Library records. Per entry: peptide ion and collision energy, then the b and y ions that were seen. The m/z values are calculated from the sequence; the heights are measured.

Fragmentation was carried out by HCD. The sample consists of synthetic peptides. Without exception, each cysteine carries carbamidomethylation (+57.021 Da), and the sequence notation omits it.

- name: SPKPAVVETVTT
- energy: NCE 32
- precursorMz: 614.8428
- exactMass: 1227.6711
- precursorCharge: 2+
MZ           Int.         annotation
======================================
120.066      19           y1
185.092      37           b2
221.113      100          y2
290.676      3            b6²⁺
313.187      26           b3
320.182      3            y3
340.211      10           b7²⁺
404.732      33           b8²⁺
455.256      35           b9²⁺
481.277      8            b5
504.790      8            b10²⁺
555.314      23           b11²⁺
580.345      99           b6
679.414      84           b7
808.456      73           b8
909.504      96           b9
1008.572     59           b10
1109.620     3            b11
$$$$

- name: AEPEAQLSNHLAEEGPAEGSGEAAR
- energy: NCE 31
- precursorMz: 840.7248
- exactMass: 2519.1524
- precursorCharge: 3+
MZ           Int.         annotation
======================================
175.119      26           y1
201.087      90           b2
246.156      5            y2
298.140      41           b3
317.193      17           y3
446.236      3            y4
472.725      45           y10²⁺
501.236      13           y11²⁺
503.257      20           y5
590.289      17           y6
626.278      4            b6
647.311      100          y7
776.353      51           y8
790.869      10           y16²⁺
847.390      26           y9
847.890      6            y17²⁺
891.406      23           y18²⁺
944.443      55           y10
947.948      19           y19²⁺
1001.465     76           y11
1112.017     10           y22²⁺
1130.507     31           y12
1259.550     22           y13
1330.587     48           y14
1443.671     21           y15
1580.730     5            y16
$$$$

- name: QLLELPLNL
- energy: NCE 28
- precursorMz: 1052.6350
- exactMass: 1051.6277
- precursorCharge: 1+
MZ           Int.         annotation
======================================
242.150      19           b2
246.145      33           y2
355.234      18           b3
359.229      4            y3
456.282      100          y4
484.277      53           b4
569.366      33           y5
597.361      18           b5
694.413      6            b6
$$$$